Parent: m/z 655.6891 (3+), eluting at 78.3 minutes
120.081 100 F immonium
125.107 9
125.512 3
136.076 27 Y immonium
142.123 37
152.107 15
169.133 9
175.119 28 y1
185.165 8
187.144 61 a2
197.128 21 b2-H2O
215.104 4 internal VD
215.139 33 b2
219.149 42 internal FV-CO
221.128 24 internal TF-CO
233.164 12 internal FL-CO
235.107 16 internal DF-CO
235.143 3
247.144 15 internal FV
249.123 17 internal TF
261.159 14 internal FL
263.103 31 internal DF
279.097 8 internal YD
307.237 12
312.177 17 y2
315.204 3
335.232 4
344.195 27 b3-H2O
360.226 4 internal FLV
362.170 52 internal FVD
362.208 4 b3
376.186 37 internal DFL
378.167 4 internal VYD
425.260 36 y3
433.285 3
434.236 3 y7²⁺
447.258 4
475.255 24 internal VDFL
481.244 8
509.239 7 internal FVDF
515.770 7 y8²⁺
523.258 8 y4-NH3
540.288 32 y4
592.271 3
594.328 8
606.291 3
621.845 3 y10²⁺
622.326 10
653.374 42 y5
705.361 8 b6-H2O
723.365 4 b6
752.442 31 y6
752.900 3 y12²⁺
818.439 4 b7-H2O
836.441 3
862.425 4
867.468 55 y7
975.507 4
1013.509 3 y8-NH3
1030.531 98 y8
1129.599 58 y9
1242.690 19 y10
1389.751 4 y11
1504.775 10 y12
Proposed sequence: LTFVDFLVYDVLDIHR, 0.99
PTMs: none; Error: +2.4 ppm; Observed mass: 1964.045 Da; Order not shown by the fragments: L1-T2

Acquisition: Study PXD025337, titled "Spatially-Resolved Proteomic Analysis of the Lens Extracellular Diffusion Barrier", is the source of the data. The sample under study is from Bos taurus. Recorded for this sample: material: lens cortex (laser capture microdissected). The protease used was trypsin. Instrument: Q Exactive Plus (fragmentation by HCD).